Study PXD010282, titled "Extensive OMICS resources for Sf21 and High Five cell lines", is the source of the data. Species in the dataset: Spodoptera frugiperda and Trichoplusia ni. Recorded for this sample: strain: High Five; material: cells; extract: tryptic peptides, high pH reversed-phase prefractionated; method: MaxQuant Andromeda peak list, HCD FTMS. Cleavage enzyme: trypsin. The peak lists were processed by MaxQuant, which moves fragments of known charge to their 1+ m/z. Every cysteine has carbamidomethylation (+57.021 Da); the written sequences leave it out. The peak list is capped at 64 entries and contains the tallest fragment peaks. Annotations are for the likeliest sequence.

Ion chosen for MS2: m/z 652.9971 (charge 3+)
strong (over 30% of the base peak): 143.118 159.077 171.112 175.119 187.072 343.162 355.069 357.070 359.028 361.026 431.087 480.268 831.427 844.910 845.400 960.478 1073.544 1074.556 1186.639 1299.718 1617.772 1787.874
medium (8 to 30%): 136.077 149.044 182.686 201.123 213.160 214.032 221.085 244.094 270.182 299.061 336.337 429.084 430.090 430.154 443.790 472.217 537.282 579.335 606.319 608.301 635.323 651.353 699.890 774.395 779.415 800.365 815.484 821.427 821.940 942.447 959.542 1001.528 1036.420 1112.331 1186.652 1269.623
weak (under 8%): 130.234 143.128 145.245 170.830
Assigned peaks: a2 = 159.077; y1 = 175.119; b2 = 187.072; int(NEV) = 343.162; b4 = 430.154; y8-NH3++ = 472.217; y4 = 480.268; y9++ = 537.282; y5 = 579.335; y12++ = 699.890; y14++ = 821.427; y7 = 831.427; y8-H2O = 942.447; y8 = 960.478; y9 = 1073.544; y10 = 1186.639; y11 = 1299.718
Candidate sequences:
1. DAENEVILLEHDVPHAR (prob. 0.99)
Modified residues: none
Theoretical neutral mass: 1955.9701 Da
Intensity explained: 38%
Protein match: Protein DIS3 homolog (LOC113500872, A0A7E5WAB7)
Residues: 424-440
Protein's organism: Trichoplusia ni
Neutral mass: 1955.969 Da